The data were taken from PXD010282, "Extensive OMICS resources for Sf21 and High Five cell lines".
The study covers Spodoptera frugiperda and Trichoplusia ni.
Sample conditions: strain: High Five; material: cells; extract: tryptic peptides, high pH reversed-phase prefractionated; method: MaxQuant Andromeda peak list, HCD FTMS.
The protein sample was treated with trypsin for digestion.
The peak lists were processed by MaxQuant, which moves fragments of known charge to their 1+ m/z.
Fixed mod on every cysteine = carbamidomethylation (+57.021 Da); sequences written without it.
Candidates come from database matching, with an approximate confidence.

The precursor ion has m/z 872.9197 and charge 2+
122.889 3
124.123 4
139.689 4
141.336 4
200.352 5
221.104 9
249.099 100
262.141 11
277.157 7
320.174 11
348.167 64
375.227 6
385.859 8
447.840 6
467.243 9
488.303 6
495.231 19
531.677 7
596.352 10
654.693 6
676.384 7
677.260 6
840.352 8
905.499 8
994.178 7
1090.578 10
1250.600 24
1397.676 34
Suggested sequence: (-17.03)-QHVFCNATQSTLLDK
Confidence: very high
PTMs: cyclisation to pyroglutamate on the N-terminus; Mass error: -0.1 ppm; Intensity explained: 81%; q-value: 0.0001
Identified fragments: 221.104 = a2+, 249.099 = b2+, 262.141 = y2+, 320.174 = a3+, 348.167 = b3+, 375.227 = y3+, 467.243 = a4+, 488.303 = y4+, 495.231 = b4+, 676.384 = y6+, 840.352 = b7+, 905.499 = y8+, 1090.578 = y10+, 1250.600 = y11+, 1397.676 = y12+